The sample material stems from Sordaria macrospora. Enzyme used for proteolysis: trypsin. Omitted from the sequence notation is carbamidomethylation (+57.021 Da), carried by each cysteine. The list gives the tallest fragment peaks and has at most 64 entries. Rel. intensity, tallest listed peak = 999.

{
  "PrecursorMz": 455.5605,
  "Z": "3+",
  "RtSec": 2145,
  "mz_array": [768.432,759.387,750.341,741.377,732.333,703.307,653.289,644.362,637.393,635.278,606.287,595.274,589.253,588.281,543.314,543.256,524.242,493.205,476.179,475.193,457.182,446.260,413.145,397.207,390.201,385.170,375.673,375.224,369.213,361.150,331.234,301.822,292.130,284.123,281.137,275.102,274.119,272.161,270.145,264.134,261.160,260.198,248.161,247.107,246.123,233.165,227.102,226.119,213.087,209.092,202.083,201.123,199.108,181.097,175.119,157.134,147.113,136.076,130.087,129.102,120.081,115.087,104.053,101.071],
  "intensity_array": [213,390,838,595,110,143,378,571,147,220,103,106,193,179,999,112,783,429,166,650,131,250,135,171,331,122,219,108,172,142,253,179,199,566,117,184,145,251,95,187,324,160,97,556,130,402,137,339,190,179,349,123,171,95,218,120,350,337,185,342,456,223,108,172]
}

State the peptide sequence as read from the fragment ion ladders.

The neutral mass of the precursor (m/z 455.5605, 3+) is 1363.660 Da.

Take water plus a proton (19.018) as the start and read the y series from the C-terminus:
y1 147.113: +128.095 = K
y2 260.198: +113.085 = L/I
y3 331.234: +71.036 = A
y4 446.260: +115.026 = D
y5 543.314: +97.054 = P
y6 644.362: +101.048 = T
y7 759.387: +115.025 = D
Last y -> MH+ (whole peptide): 605.28 = an open gap

b ions, from the N-terminus, starting at a proton (1.007):
b2 292.130: +291.123 = a gap that fits Q + Y (order open)
b4 493.205: +201.075 = a gap that fits N + S (order open)
b5 606.287: +113.082 = L/I

What the steps support is [291.123][201.075]LDTPDALK; they leave the rest open. I and L are not distinguished.

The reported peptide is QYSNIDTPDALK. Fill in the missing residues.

291.123 Da is QY, whose residues add up to 291.122.
201.075 Da is SN, whose residues add up to 201.075.
Whole peptide: calculated 1363.662 Da, measured 1363.660.

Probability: 0.99
Peaks accounted for: y5 543.314, b4-H2O 475.193, y7-H2O 741.377, y6 644.362, int PDA 284.123, b4 493.205, y7 759.387, y1 147.113, int SN 202.083, y1-H2O 129.102, imm. Y 136.076, y3 331.234, y5²⁺ 272.161, y4 446.260, b2 292.130, int PD 213.087, a2 264.134, y1-NH3 130.087, b2-NH3 275.102, b5-H2O 588.281, a1 101.071, int TP 199.108, int PDAL 397.207, b4-NH3 476.179, y2 260.198, b2-H2O 274.119, b6-H2O 703.307, b3-H2O 361.150, int TPDA 385.170, b5 606.287, int TP-H2O 181.097